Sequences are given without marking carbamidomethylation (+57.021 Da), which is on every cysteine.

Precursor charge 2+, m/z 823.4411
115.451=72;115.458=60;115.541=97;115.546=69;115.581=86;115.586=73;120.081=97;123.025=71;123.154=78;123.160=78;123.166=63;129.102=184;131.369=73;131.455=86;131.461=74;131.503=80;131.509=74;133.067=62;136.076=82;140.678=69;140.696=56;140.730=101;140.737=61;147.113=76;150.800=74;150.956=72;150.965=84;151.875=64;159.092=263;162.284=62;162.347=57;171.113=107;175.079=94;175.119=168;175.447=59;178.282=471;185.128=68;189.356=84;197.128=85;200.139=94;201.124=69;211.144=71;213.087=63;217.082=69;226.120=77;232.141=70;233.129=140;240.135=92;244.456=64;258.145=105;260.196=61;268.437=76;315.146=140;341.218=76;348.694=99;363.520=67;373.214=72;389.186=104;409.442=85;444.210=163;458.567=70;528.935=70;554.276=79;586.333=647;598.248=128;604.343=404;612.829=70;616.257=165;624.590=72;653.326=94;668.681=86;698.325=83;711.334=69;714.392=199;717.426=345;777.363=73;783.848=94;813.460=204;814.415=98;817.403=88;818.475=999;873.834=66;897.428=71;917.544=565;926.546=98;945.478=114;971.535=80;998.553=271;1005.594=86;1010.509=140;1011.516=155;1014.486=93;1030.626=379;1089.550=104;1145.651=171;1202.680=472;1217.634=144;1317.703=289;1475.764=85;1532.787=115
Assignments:
175.119	y1 +R
232.141	y2 +G
604.343	y6
717.426	y7 +L
818.475	y8 +T
917.544	y9 +V
1030.626	y10 +L
1145.651	y11 +D
1202.680	y12 +G
1317.703	y13 +D
1475.764	y15 +SA
1532.787	y16 +G
171.113	b2 +IG
258.145	b3 +S
444.210	b5 +AD
616.257	b7 +GD
586.333	y6-H2O
240.135	b3-H2O
598.248	b7-H2O
711.334	b8-H2O
201.124	int. VT
Potential peptides:
1. IGSADGDLVTLGTTIGR, almost certain, 99%
Modified residues: none; Molecular formula: C69H120N20O26; Calculated mass: 1644.8683 Da; Precursor mass error: -0.4 ppm; Share of listed intensity explained: 42%; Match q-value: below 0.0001; Measured neutral mass: 1644.868 Da

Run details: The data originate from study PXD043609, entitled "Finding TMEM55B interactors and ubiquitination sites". The biological source of the sample is Homo sapiens. Experimental condition: strain: U2OS; material: cells; genotype: overexpression of TMEM55B-GFP; extract: GFP immunoprecipitation, gel bands. Proteolysis: trypsin. MS2 spectra: HCD, acquired on Orbitrap Fusion Lumos.